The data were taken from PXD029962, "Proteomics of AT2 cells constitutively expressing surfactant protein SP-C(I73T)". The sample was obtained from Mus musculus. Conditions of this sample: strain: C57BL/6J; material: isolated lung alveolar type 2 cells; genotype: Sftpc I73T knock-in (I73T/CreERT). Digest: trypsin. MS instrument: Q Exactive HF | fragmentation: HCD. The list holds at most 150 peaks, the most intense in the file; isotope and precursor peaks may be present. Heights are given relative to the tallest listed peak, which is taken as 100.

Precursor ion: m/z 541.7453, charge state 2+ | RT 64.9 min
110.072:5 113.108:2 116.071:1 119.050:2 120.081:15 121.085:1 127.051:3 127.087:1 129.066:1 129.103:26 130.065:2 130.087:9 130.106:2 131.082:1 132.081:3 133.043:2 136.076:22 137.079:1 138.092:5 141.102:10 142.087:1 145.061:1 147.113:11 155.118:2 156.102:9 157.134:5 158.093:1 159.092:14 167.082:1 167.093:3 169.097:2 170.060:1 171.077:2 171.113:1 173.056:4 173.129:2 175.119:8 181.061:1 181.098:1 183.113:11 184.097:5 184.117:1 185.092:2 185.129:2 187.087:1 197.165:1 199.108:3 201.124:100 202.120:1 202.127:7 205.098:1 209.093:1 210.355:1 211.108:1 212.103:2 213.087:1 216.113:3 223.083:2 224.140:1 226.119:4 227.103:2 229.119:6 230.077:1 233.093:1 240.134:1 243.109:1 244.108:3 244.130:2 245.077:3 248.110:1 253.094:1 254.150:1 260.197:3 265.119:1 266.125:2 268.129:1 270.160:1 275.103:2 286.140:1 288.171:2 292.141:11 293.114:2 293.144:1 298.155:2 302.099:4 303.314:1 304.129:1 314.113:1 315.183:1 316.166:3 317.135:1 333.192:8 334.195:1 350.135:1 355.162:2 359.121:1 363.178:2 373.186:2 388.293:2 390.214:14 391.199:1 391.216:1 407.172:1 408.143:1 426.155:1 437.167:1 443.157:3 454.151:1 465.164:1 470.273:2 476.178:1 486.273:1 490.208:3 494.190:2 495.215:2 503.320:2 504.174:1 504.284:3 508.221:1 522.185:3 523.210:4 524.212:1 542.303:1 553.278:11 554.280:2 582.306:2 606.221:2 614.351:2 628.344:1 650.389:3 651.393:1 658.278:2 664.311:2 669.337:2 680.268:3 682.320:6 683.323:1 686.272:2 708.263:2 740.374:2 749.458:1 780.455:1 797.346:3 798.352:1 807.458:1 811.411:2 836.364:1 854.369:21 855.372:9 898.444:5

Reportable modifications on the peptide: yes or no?
None to report.

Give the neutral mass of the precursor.
(m/z − 1.00728) × 2 = 1081.476 Da.

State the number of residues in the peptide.
Residue count: 9.

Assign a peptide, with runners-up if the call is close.
DLGDEYGWK
Conf.: near certain
Not ruled out: n/a

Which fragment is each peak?
129.103 = y1-H2O, 130.087 = y1-NH3, 130.106 = y1-H2O isotope, 136.076 = imm Y, 137.079 = imm Y isotope, 145.061 = int. GD-CO, 147.113 = y1, 159.092 = imm W, 171.113 = int. LG, 173.056 = int. GD, 201.124 = a2, 202.127 = a2 isotope, 211.108 = b2-H2O, 216.113 = int. GW-CO, 229.119 = b2, 244.108 = int. GW, 245.077 = int. DE, 265.119 = int. EY-CO, 268.129 = b3-H2O, 275.103 = int. EY-H2O, 286.140 = b3, 293.114 = int. EY, 302.099 = int. GDE, 315.183 = y2-H2O, 316.166 = y2-NH3, 333.192 = y2, 334.195 = y2 isotope, 350.135 = int. EYG, 373.186 = y3-NH3, 390.214 = y3, 391.216 = y3 isotope, 407.172 = int. YGW, 408.143 = int. DEY, 465.164 = int. GDEY, 553.278 = y4, 554.280 = y4 isotope, 664.311 = y5-H2O, 682.320 = y5, 683.323 = y5 isotope, 797.346 = y6, 798.352 = y6 isotope, 836.364 = y7-H2O, 854.369 = y7, 855.372 = y7 isotope

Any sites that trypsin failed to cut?
No site was missed.